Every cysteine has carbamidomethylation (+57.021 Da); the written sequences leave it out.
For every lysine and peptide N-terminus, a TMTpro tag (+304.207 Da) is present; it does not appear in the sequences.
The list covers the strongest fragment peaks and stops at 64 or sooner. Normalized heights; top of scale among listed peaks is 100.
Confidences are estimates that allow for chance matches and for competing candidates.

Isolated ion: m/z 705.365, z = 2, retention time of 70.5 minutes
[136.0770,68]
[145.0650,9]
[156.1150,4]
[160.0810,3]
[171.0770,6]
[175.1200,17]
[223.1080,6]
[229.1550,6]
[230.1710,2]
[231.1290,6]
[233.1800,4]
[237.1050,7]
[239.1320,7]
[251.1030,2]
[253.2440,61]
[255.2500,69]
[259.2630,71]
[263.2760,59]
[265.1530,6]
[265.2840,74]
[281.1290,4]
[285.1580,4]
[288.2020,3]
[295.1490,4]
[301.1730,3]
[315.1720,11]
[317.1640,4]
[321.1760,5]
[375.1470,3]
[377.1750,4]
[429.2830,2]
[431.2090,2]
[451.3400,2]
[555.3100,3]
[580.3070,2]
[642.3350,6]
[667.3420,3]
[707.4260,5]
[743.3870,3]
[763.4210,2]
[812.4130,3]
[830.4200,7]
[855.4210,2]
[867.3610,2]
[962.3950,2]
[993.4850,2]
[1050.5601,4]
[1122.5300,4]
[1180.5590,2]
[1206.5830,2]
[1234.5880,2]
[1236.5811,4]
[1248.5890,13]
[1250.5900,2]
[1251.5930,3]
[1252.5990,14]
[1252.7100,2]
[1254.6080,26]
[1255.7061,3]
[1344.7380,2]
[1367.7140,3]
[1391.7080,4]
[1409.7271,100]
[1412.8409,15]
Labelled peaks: y1 +R at 175.1200; y2 +L at 288.2020; y4 +YE at 580.3070; y5 +S at 667.3420; y7 +ST at 855.4210; b2 +SY at 555.3100; b3 +S at 642.3350; b4 +T at 743.3870; b5 +S at 830.4200; b6 +Y at 993.4850; b7 +E at 1122.5300; b5-H2O at 812.4130; precursor at 1409.7271; imm(Y) at 136.0770
Call: SYSTSYELR, 99%
Modifications: only the fixed ones | Explained intensity: 28% | Bond coverage: 7 of 8 | Protein match: Amino acid transporter (Slc1a5, A0A3L7H4J3) | Position in protein: 204-212 | Residues the ladder does not order: S1-Y2

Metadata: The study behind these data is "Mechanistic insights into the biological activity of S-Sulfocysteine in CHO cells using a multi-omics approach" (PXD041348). Source organism: Cricetulus griseus. Sample conditions: run type: fraction series; strain: CHO-K1 GS; material: cells; extract: tryptic peptides, high pH reversed-phase fraction; fraction: fraction 2. Digestion protease: trypsin. Acquired on timsTOF Pro.